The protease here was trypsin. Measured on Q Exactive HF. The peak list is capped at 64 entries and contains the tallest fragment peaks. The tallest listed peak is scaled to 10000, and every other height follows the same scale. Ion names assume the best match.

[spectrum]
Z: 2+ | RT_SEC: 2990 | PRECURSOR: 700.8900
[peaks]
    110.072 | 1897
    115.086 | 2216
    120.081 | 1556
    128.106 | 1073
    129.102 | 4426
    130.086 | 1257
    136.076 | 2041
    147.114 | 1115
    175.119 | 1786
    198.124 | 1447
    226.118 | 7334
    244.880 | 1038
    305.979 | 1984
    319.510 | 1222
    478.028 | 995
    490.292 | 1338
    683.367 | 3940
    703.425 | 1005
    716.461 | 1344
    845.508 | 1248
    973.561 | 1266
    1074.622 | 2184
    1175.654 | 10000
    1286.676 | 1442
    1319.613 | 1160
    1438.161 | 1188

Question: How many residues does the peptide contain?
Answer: The peptide is 12 residues long.

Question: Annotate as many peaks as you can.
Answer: y1+ (175.119); y4+ (490.292); y6+ (716.461); y7+ (845.508); y8+ (973.561); y9+ (1074.622); y10+ (1175.654); b2+ (226.118); y11-NH3+ (1286.676); a2+ (198.124)

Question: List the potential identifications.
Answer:
* PQTTQELLTTLR, probability 0.99